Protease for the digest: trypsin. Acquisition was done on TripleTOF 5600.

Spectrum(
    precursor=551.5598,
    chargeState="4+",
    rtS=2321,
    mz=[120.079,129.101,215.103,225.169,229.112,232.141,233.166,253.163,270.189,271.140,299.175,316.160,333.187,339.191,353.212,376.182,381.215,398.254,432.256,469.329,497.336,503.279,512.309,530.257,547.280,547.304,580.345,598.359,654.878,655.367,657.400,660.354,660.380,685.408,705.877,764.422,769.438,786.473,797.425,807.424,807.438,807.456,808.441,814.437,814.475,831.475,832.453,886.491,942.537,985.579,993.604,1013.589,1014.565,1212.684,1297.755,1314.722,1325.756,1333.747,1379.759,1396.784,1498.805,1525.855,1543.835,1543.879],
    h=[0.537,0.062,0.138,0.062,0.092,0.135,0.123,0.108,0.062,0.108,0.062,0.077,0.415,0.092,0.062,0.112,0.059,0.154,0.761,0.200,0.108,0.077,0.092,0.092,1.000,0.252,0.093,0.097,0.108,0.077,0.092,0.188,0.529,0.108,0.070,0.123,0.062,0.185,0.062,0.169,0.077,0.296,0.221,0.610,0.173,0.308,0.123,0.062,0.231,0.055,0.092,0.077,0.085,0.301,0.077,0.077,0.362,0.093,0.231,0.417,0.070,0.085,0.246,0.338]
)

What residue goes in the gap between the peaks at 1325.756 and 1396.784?
The two peaks differ by 71.028; this matches alanine (A), residue mass 71.037.

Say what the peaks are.
- y(2) +GR, 232.141
- y(3) +T, 333.187
- y(4) +V, 432.256
- y(5) +D, 547.280
- y(6) +L, 660.380
- y(7) +F, 807.438
- b(2) +RL, 270.189
- b(3) +Q, 398.254
- b(5) +VT, 598.359
- b(6) +S, 685.408
- b(7) +E, 814.437
- b(8) +K, 942.537
- b(11) +VGN, 1212.684
- b(12) +L, 1325.756
- b(13) +A, 1396.784
- b(14) +F, 1543.879
- b(16)(2+) +LD, 886.491
- y(3)-NH3, 316.160
- y(5)-NH3, 530.257
- b(2)-NH3, 253.163
- b(5)-H2O, 580.345
- b(7)-NH3, 797.425
- b(9)-H2O(2+), 512.309
- b(12)-NH3(2+), 654.878
- b(13)-NH3, 1379.759
- b(14)-H2O, 1525.855
- a(12), 1297.755
- precursor-NH3(4+), 547.304
- internal DV, 215.103
- internal VGN, 271.140
- Imm-F, 120.079

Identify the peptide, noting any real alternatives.
RLQVTSEKVGNLAFLDVTGR (99%)

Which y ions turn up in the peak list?
y2, y3, y4, y5, y6 and y7.

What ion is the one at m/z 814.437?
The annotation at m/z 814.437 is b(7), which stands for the first 7 residues (RLQVTSE), charge 1+.